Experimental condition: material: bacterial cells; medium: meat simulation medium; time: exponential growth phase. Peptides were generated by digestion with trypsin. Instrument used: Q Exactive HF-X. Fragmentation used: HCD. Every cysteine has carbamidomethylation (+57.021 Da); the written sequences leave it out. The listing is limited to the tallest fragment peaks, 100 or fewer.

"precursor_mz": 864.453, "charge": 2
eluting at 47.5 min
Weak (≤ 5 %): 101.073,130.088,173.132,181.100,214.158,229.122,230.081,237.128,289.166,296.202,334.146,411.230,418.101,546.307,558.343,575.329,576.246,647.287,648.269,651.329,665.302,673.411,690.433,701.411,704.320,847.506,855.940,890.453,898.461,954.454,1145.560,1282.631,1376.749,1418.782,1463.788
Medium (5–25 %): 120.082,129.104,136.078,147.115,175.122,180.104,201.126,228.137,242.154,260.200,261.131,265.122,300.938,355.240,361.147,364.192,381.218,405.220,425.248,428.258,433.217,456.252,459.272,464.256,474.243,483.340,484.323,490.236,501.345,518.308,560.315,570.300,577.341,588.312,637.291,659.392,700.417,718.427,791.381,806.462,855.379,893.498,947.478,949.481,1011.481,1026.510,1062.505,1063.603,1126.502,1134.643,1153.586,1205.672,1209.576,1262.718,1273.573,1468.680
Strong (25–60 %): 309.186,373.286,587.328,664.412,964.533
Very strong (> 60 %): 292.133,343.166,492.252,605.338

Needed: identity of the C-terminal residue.
Arginine [R].

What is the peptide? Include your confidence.
YTSNGAAVASFTVAVNR, 0.99

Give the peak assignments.
y1	175.122
y2	289.166
y4	459.272
y5	558.343
y6	659.392
y7	806.462
y8	893.498
y9	964.533
y10	1063.603
y11	1134.643
y12	1205.672
y14	1376.749
y15	1463.788
b2	265.122
b7	665.302
b3-18	334.146
b6-18	576.246
b7-18	647.287
b7-17	648.269
a2	237.128
prec-17^2	855.940
immonium F	120.082
immonium Y	136.078

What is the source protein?
Single-stranded DNA-binding protein (ssb, A0A2R8A455, Carnobacterium divergens), residues 19 to 35.

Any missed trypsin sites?
None.

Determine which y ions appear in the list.
y1, y2, y4, y5, y6, y7, y8, y9, y10, y11, y12, y14 and y15.